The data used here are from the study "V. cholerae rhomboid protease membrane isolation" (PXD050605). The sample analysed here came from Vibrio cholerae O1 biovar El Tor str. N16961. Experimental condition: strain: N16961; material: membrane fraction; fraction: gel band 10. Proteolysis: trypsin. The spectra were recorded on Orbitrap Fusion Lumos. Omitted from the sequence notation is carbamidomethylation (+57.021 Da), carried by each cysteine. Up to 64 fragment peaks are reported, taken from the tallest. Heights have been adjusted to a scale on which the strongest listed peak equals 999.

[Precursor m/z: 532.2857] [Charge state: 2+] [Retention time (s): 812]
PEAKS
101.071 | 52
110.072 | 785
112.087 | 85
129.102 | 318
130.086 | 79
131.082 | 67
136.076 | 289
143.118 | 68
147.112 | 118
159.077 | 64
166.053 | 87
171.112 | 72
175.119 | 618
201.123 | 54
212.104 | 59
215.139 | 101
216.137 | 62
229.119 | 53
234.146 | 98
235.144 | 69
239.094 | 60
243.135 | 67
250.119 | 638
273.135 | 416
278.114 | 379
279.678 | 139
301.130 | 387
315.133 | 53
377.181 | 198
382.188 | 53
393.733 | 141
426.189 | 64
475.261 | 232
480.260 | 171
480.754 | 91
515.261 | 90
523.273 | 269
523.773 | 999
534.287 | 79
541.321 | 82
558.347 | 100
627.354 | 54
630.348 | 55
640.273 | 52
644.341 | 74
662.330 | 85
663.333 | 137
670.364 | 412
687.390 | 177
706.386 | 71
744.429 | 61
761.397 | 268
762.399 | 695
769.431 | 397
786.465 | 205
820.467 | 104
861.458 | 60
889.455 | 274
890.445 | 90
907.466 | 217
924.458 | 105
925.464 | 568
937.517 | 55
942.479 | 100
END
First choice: NYVENIRR 0.99
PTMs: none; Precursor error: -0.2 ppm; Bond coverage: 5 of 7; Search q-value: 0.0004; Organism: Vibrio cholerae; Observed mass: 1062.557 Da; Order taken from the database: N5-R7
Ions assigned: 112.087: imm. R-NH3; 136.076: imm. Y; 175.119: y1; 201.123: internal VE-CO; 229.119: internal VE; 250.119: a2; 278.114: b2; 279.678: y4++; 377.181: b3; 393.733: y6++; 475.261: y7++; 523.773: precursor-NH3++; 541.321: y4-NH3; 558.347: y4; 670.364: y5-NH3; 687.390: y5; 769.431: y6-NH3; 786.465: y6; 861.458: a7; 889.455: b7